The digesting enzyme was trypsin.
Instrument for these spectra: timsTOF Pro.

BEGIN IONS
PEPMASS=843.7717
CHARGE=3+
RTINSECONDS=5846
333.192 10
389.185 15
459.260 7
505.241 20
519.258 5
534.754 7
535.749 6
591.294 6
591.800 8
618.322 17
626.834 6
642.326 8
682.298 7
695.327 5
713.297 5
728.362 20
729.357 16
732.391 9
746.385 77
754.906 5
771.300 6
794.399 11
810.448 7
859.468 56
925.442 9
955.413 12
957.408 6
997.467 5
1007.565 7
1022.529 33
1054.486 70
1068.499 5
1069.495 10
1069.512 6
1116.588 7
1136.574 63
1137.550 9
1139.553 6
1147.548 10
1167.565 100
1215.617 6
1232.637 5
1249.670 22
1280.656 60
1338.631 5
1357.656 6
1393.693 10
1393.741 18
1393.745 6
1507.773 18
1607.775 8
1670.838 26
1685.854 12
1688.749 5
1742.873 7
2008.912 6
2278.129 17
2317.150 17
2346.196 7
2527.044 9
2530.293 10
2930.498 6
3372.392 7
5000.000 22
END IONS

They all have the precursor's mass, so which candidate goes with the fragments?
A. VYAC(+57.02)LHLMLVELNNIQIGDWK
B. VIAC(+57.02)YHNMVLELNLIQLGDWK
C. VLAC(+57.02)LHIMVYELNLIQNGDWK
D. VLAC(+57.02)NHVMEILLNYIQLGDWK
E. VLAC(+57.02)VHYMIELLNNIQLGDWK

VLAC(+57.02)NHVMEILLNYIQLGDWK, listed as D.

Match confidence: 0.99
Peaks accounted for: 333.192 = y2 | 389.185 = b7-NH3++ | 505.241 = y4 | 519.258 = int. NYIQ | 618.322 = y5 | 695.327 = b6 | 728.362 = y6-H2O | 729.357 = y6-NH3 | 746.385 = y6 | 794.399 = b7 | 859.468 = y7 | 925.442 = b8 | 1022.529 = y8 | 1054.486 = b9 | 1136.574 = y9 | 1167.565 = b10 | 1215.617 = y20++ | 1232.637 = y10-NH3 | 1249.670 = y10 | 1280.656 = b11 | 1393.741 = b12 | 1507.773 = b13 | 1670.838 = b14 | 2317.150 = y19